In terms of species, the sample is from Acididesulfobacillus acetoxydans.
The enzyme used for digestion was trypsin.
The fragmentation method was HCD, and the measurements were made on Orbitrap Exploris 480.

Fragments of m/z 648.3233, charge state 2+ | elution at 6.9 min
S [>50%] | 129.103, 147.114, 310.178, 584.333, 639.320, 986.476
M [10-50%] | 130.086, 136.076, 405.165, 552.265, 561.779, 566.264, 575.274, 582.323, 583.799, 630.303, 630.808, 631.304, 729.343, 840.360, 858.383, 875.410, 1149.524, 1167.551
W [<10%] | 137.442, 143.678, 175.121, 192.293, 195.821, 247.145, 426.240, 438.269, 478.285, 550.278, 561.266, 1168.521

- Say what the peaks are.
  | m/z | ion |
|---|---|
| 129.10 | y1-H2O |
| 130.09 | y1-NH3 |
| 136.08 | Y immonium |
| 147.11 | y1 |
| 310.18 | y2 |
| 426.24 | y6^2 |
| 438.27 | y3 |
| 550.28 | y4-NH3 |
| 566.26 | b8-H2O^2 |
| 575.27 | b8^2 |
| 583.80 | y8^2 |
| 639.32 | parent-H2O^2 |
| 729.34 | b5 |
| 840.36 | b6-H2O |
| 858.38 | b6 |
| 986.48 | b7 |
| 1149.52 | b8 |

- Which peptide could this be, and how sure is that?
  EWERQEKYK
Estimated confidence: 0.99

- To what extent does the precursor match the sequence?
  The deviation from the calculated m/z of 648.3226 is +1.1 ppm.

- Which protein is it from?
  Nitrate reductase (DEACI_1356, A0A8S0VWC2), residues 55 to 63.